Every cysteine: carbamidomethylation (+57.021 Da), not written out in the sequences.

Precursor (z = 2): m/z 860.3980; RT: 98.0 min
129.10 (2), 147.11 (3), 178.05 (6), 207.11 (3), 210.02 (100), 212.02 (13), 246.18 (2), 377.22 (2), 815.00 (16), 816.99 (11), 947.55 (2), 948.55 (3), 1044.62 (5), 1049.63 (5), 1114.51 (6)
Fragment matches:
- 147.11: y1 +K
- 246.18: y2 +V
- 377.22: y3 +M
- 1114.51: y10
- 129.10: y1-H2O
- 207.11: a2
Call: AYQDKGDDYSSIMVK
How sure: 90%
PTMs: none | Monoisotopic mass: 1718.7822 Da | Precursor mass error: -0.4 ppm | Intensity explained: 10% | Protein's organism: Pseudomonas putida | Measured neutral mass: 1718.781 Da | Stretches of unproven order: A1-K5, G6-I12

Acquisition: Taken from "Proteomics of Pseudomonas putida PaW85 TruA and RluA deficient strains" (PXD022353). Biological source: Pseudomonas putida KT2440. Recorded for this sample: strain: PaW85 (KT2440 isogenic); material: whole cells; genotype: truA deletion; medium: M9 glucose + casamino acids; time: mid-log phase. Protease for the digest: trypsin. Acquired on LTQ Orbitrap XL.